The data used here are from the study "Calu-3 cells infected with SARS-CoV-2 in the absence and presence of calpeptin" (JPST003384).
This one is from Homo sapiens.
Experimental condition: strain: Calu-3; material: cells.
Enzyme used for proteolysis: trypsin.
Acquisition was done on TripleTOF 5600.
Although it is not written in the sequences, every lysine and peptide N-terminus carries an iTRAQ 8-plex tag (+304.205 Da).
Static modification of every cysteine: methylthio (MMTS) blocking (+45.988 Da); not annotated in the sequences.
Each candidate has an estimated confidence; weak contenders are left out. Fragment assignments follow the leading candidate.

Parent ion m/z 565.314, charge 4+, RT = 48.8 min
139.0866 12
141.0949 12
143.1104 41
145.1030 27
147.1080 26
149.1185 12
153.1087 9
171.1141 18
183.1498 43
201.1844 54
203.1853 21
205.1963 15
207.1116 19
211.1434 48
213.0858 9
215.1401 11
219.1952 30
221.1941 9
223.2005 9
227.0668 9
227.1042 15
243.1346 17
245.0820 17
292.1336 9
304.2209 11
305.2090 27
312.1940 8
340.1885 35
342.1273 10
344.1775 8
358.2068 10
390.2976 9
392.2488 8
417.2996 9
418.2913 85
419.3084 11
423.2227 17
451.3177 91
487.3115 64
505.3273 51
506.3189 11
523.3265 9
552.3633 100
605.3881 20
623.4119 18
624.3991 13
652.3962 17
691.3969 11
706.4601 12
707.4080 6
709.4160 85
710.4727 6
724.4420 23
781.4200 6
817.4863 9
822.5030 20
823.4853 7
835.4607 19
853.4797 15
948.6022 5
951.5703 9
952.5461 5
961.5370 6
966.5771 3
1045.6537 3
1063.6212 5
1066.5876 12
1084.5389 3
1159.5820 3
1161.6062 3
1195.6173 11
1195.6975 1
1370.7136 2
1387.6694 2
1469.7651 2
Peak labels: 451.3177 [y1 +K] | 552.3633 [y2 +T] | 623.4119 [y3 +A] | 724.4420 [y4 +T] | 853.4797 [y5 +E] | 966.5771 [y6 +L] | 1063.6212 [y7 +P] | 418.2913 [b1 +L] | 505.3273 [b2 +S] | 652.3962 [b3 +F] | 709.4160 [b4 +G] | 822.5030 [b5 +L] | 1066.5876 [b7 +ED] | 1195.6173 [b8 +E] | 605.3881 [y3-H2O] | 487.3115 [b2-H2O] | 691.3969 [b4-H2O] | 390.2976 [a1] | 624.3991 [a3] | 171.1141 [int GL] | 183.1498 [int PL-CO] | 211.1434 [int PL] | 215.1401 [int LE-CO] | 227.1042 [int EP] | 243.1346 [int LE] | 340.1885 [int EPL] | 342.1273 [int DEP]
Best match: LSFGLEDEPLETATK
Reliability: 99%
PTMs: only the fixed ones; Chemical formula: C87[13C]14H164N22[15N]2O33; Theoretical neutral mass: 2257.2303 Da; Bonds covered: 13 of 14; Organism: Homo sapiens; Precursor neutral mass: 2257.227 Da; Stretches of unproven order: E6-D7